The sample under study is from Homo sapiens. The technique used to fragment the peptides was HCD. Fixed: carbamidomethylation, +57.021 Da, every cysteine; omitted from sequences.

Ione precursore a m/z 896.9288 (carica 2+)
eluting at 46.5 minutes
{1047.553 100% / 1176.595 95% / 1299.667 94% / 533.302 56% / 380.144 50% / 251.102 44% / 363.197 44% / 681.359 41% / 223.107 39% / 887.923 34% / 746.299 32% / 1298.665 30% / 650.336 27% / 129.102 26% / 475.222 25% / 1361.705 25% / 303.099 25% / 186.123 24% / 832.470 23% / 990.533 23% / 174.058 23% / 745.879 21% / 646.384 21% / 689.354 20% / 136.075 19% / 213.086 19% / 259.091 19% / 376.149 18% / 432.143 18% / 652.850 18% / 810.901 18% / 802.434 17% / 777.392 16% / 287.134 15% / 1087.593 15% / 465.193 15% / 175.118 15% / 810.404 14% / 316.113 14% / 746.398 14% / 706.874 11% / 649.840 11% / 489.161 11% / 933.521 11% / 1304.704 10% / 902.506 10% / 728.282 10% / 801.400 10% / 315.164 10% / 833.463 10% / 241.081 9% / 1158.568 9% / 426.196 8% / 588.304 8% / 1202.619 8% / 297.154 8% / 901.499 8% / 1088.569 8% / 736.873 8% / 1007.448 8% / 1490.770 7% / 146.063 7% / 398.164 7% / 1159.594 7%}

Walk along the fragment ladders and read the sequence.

The precursor appears at m/z 896.9288 with charge 2+; its neutral mass is 1791.843 Da.

From the C-terminus, the y series, with water plus one proton (19.018) as its origin:
y1 175.118: +156.100 = R
y3 363.197: +188.079 = possibly G + M, or S + T
y5 533.302: +170.105 = possibly A + V, or G + L/I
y6 646.384: +113.082 = L/I
y7 832.470: +186.086 = W
y8 933.521: +101.051 = T
y9 990.533: +57.012 = G
y10 1047.553: +57.020 = G
y11 1176.595: +129.042 = E
y13 1361.705: +185.110 = possibly G + K
From the last y ion up to MH+: 431.15 = residues not identified by this step

Starting from a proton (1.007), the b series reads from the N-terminus:
b1 174.058: +173.051 = M with the terminal +42.01
b2 303.099: +129.041 = E
b3 432.143: +129.044 = E
b4 489.161: +57.018 = G
b6 746.299: +257.138 = possibly E + K, or R + T

Given the precursor mass, the b ion at 489.161 and the y ion at 1176.595 break bonds that are 128.10 apart: K

That gives [Acetyl]-MEEGKEGGTWL<gap 170.105><gap 188.079>R; these steps do not settle the rest. L stands for leucine or isoleucine, which have the same mass.

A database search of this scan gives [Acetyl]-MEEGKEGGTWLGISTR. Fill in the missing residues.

The gap of 170.105 is GI, calculated 170.106.
The gap of 188.079 is ST, calculated 188.080.
Peptide mass: 1791.846 Da (calculated).

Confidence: 0.99
Fragment matches: y10 = 1047.553 | y11 = 1176.595 | y5 = 533.302 | y3 = 363.197 | y13^2+ = 681.359 | parent-H2O^2+ = 887.923 | b6 = 746.299 | y13 = 1361.705 | b2 = 303.099 | int GK = 186.123 | y7 = 832.470 | y9 = 990.533 | b1 = 174.058 | y14^2+ = 745.879 | y6 = 646.384 | int EE = 259.091 | b3 = 432.143 | y12^2+ = 652.850 | y15^2+ isotope = 810.901 | y1 = 175.118 | y15^2+ = 810.404 | int EEG = 316.113 | b4 = 489.161 | y8 = 933.521 | b6-H2O = 728.282 | y15-H2O^2+ = 801.400 | int EGK = 315.164 | int EE-H2O = 241.081 | int EGK-H2O = 297.154 | y14-H2O^2+ = 736.873 | a1 = 146.063